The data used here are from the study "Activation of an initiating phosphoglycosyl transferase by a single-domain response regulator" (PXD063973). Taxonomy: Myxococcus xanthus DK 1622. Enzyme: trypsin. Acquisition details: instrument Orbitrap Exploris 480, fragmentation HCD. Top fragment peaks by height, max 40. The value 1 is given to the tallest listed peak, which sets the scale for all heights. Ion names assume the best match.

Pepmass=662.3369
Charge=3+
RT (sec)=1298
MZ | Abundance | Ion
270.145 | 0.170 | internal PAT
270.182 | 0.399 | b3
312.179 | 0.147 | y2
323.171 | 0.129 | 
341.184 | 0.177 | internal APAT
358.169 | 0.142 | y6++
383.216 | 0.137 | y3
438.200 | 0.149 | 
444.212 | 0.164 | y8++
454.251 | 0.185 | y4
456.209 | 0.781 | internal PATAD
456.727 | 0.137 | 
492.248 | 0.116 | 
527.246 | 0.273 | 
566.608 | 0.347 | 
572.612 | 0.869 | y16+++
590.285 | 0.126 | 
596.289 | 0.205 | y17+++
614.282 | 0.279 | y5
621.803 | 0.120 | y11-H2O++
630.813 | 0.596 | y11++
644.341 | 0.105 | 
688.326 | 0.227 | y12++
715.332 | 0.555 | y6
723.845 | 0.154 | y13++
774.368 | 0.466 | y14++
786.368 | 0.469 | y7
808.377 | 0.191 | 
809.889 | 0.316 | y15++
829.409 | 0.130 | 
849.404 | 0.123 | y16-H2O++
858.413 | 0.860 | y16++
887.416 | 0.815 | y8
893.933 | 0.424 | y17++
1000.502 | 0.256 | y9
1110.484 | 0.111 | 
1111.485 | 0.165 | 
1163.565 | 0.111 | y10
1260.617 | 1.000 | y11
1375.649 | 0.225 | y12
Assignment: VVAPATADPYLTATC(+57.02)AAHR (99%)
Calculated mass: 1983.9836 Da; Measured neutral mass: 1983.989 Da; Residues whose order the peaks leave open: H18-R19